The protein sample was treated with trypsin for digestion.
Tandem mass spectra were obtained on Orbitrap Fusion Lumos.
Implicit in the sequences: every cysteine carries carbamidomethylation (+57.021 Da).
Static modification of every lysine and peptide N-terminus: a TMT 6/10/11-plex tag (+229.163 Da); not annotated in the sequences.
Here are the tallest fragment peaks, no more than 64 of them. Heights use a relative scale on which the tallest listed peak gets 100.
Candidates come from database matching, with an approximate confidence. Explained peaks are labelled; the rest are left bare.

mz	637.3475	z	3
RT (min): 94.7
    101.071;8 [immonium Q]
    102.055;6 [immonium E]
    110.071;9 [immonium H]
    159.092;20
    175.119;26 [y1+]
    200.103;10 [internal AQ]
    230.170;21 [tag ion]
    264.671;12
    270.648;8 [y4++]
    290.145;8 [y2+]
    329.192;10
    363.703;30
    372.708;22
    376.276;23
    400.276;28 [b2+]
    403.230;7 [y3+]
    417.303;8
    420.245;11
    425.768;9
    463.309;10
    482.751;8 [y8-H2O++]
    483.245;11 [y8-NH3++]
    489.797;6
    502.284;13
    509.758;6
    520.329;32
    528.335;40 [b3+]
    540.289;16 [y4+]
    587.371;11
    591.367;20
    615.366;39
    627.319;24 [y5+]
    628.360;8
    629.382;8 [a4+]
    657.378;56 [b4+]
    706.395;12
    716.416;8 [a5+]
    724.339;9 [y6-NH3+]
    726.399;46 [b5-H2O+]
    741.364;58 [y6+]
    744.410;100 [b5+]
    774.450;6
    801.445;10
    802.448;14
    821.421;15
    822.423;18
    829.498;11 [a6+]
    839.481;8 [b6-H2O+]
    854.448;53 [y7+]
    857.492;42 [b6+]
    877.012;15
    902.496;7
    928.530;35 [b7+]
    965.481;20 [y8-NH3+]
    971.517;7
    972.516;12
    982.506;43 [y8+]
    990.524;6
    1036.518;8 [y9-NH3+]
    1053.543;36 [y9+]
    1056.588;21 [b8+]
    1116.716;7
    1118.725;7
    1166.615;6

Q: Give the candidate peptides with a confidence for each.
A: GLQESLAQLNSHLDR 99%

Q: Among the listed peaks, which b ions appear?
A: b2, b3, b4, b5, b6, b7 and b8.

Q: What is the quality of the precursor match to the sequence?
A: The calculated m/z is 637.3480, so the error is -0.7 ppm.

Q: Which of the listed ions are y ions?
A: y1, y2, y3, y4, y5, y6, y7, y8 and y9.

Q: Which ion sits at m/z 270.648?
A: The signal at m/z 270.648 corresponds to y4++, namely the last 4 residues (HLDR), charge 2+.